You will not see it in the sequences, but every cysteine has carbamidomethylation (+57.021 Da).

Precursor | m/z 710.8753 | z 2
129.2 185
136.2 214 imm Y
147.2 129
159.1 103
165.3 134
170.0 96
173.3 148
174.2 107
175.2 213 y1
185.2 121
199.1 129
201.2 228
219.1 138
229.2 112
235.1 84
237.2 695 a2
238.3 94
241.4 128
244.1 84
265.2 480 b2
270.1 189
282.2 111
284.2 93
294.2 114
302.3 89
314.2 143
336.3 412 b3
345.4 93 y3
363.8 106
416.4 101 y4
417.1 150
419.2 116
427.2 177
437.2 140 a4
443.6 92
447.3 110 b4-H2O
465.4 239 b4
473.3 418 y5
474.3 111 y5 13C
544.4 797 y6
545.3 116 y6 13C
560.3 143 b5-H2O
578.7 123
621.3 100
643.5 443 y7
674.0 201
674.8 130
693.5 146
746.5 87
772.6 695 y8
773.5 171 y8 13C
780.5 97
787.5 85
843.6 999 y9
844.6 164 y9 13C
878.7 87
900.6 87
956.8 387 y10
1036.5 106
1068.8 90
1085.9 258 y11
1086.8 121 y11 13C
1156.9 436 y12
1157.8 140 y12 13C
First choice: TYAELAEVAGAAVR
Assignment confidence: very strong, 99%
Mods: none
Precursor error: +0.2 ppm
Share of listed intensity explained: 63%
Protein's organism: Deinococcus radiodurans
Measured neutral mass: 1419.736 Da
Stretches of unproven order: T1-Y2, A12-V13

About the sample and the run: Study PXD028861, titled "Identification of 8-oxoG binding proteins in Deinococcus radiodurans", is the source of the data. Sample source (organism): Deinococcus radiodurans R1 = ATCC 13939 = DSM 20539. Sample conditions: strain: R1 (ATCC 13939); material: whole-cell lysate; genotype: wild type; treatment: 8-oxoG-modified RNA bait; medium: TGY; time: harvested at OD600 0.8; extract: RNA affinity pull-down eluate. The peptides result from digestion with trypsin. Fragmented by HCD. MS2 resolution: low (0.5 m/z tolerance).